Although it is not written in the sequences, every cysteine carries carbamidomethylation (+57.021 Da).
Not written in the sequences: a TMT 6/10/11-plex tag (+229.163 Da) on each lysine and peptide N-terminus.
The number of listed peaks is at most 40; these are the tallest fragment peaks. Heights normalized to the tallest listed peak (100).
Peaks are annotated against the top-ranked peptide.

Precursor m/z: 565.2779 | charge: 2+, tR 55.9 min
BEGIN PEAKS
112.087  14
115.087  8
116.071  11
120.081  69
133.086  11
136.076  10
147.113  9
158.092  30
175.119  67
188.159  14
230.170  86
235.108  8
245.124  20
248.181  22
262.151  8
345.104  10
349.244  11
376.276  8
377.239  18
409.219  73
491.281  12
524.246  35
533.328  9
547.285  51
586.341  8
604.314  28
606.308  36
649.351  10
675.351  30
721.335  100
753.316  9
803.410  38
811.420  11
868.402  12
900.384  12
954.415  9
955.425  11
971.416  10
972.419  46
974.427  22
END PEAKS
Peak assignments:
112.087  imm. R-NH3
120.081  imm. F
158.092  y1-NH3
175.119  y1
230.170  cleaved tag
235.108  FS internal
245.124  y2-NH3
262.151  y2
345.104  NDD internal
349.244  a1
377.239  b1
409.219  y3
491.281  b2
524.246  y4
606.308  b3
721.335  b4
753.316  y6
868.402  b5
Call: FNDDFSR
P(correct): 99%
Calculated mass: 1128.5403 Da; Protein match: Beta-galactosidase (lacZ, P00722); Organism: Escherichia coli; Stretches of unproven order: none

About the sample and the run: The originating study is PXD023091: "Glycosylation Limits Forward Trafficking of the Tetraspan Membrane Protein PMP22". Source organism: Homo sapiens. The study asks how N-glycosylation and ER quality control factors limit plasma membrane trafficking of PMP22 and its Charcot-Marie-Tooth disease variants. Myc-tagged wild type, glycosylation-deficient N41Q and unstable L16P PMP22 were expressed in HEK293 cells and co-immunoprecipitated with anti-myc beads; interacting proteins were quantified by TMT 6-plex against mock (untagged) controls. Experimental condition: strain: HEK293; material: cell lysate; treatment: anti-myc co-immunoprecipitation (PMP22 bait); extract: anti-myc immunoprecipitate; method: TMT 6-plex, MudPIT LC-MS/MS. The digestion used trypsin. Note that fragmentation was by HCD.